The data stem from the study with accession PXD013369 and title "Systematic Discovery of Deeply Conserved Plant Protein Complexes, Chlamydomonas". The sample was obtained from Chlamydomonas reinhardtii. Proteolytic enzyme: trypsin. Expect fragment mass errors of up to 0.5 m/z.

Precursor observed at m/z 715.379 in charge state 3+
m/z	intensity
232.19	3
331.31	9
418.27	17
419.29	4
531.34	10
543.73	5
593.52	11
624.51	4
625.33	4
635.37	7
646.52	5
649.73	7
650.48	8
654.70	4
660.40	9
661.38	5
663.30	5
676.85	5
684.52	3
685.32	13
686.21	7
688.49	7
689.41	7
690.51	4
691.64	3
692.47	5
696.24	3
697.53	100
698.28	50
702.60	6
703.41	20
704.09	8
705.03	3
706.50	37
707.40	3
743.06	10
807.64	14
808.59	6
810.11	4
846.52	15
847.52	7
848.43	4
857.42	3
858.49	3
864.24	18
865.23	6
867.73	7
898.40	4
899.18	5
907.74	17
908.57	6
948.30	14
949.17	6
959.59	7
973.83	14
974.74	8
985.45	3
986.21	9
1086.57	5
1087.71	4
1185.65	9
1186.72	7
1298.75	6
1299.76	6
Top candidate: VVLVDGSDTEAVLWELSVGR (prob. 0.99)
PTMs: none; Monoisotopic mass: 2143.1161 Da; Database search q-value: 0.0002; Protein match: Flagellar associated protein (CHLRE_12g487700v5, A0A2K3D2B3); Protein positions: 434-453
Annotation: {"y2": 232.19, "y3": 331.31, "y4": 418.27, "y4 iso1": 419.29, "y5": 531.34, "b12²⁺": 593.52, "y6": 660.40, "y6 iso1": 661.38, "b14²⁺": 743.06, "b15²⁺": 807.64, "y15²⁺": 810.11, "y7": 846.52, "y7 iso1": 847.52, "b16²⁺": 864.24, "b17²⁺": 907.74, "b18-H2O²⁺": 948.30, "y8": 959.59, "y18²⁺": 973.83, "b11": 1086.57, "b11 iso1": 1087.71, "b12": 1185.65, "b12 iso1": 1186.72, "b13": 1298.75, "b13 iso1": 1299.76}